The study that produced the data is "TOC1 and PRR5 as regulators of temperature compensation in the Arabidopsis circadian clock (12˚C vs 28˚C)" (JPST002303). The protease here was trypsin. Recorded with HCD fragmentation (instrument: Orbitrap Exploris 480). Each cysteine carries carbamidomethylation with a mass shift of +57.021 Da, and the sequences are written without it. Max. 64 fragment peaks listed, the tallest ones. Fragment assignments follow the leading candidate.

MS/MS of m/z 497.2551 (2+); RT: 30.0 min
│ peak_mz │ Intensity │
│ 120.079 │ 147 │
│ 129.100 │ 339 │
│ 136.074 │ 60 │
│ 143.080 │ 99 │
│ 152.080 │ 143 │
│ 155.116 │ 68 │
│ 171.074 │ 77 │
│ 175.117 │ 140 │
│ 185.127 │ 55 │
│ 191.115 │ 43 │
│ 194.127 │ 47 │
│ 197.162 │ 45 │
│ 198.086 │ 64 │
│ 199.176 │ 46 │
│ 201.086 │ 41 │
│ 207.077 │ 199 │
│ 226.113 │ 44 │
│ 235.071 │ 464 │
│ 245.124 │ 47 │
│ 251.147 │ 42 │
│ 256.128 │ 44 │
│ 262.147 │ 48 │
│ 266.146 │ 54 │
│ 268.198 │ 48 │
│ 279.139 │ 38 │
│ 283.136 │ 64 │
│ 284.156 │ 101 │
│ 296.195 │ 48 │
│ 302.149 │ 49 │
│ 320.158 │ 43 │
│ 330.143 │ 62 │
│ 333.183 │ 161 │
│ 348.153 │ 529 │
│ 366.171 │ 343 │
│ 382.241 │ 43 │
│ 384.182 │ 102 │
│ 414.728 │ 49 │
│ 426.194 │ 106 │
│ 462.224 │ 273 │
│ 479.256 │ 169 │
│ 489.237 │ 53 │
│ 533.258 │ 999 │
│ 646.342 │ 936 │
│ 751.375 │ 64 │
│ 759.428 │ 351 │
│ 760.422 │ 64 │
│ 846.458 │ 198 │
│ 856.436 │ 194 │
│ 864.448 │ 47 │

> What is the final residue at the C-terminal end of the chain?
Arginine [R].

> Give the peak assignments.
175.117 y1
262.147 y2
333.183 y3
462.224 y4
533.258 y5
646.342 y6
759.428 y7
846.458 y8
235.071 b2
348.153 b3
245.124 y2-NH3
414.728 y8-H2O²⁺
171.074 b2-CH4SO
284.156 b3-CH4SO
330.143 b3-H2O
207.077 a2
320.158 a3
185.127 internal LA

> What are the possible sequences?
M[+15.9949]SLLAEASR, high, 99%

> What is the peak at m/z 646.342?
The ion at m/z 646.342 is y6, corresponding to the last 6 residues (LAEASR), charge 1+.

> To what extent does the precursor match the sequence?
The error is -0.4 ppm, given a calculated m/z of 497.2553.

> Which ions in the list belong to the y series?
y1, y2, y3, y4, y5, y6, y7 and y8.

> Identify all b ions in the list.
b2 and b3.